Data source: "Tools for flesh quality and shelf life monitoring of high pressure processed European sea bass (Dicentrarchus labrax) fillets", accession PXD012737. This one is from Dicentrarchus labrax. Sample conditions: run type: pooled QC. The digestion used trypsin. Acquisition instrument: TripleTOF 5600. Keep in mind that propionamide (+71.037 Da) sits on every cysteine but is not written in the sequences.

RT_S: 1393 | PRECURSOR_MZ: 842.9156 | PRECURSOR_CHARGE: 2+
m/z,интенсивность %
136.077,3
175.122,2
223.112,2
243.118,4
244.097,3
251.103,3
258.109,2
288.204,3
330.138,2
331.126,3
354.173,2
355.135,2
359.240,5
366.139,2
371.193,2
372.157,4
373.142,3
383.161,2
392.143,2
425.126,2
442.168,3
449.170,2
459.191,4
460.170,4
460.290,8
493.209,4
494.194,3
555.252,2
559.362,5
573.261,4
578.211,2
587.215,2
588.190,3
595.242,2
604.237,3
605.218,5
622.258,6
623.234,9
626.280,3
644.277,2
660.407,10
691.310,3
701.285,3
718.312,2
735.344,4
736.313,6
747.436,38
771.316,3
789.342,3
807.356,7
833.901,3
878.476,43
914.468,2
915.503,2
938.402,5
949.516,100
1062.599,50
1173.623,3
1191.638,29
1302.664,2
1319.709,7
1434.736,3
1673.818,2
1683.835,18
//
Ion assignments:
ion	m/z
y1	175.12
y2	288.20
y3	359.24
y4	460.29
y5	559.36
y6	660.41
y7	747.44
y8	878.48
y9	949.52
y10	1062.60
y11	1191.64
y12	1319.71
b2	251.10
b4	493.21
b5	622.26
b6	735.34
y11-H2O	1173.62
y12-NH3	1302.66
b5-H2O	604.24
b5-NH3	605.22
b6-NH3	718.31
b7-NH3	789.34
a2	223.11
parent-NH3^2	833.90
parent	1683.84
int. QE	258.11
int. QEI	371.19
Y immonium	136.08
Peptide matches: {"YSNQEIAMSTVTALR isolated at M+1": 0.90}
Mods: none | Theoretical neutral mass: 1682.8298 Da | Intensity explained: 77% | Bonds covered: 13 of 14 | Measured neutral mass: 1683.817 Da (M+1 peak) | Order not fixed by the main ion series: Y1-S2